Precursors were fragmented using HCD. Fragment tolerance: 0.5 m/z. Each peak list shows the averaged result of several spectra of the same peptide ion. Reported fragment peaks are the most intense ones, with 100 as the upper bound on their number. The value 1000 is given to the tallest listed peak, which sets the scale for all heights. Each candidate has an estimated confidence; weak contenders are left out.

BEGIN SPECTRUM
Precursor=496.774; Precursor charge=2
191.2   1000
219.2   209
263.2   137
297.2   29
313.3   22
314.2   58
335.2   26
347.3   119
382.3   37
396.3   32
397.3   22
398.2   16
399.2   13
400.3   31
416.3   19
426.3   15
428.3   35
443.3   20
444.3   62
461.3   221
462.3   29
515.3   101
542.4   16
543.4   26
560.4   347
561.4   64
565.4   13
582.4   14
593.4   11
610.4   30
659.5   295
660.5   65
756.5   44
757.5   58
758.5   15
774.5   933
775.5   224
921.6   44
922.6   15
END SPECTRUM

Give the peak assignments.
347.3 y3, 461.3 y4, 560.4 y5, 659.5 y6, 774.5 y7, 921.6 y8, 219.2 b2, 443.3 y4-H2O, 444.3 y4-NH3, 542.4 y5-H2O, 543.4 y5-NH3, 756.5 y7-H2O, 757.5 y7-NH3, 515.3 b5-NH3, 191.2 a2, 462.3 y4+i, 561.4 y5+i, 660.5 y6+i, 758.5 y7-NH3+i, 775.5 y7+i, 922.6 y8+i

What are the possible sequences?
1) AFDVVNSIK, confident

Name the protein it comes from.
Peroxidase 42 (PER42, A5H453), residues 103 to 111.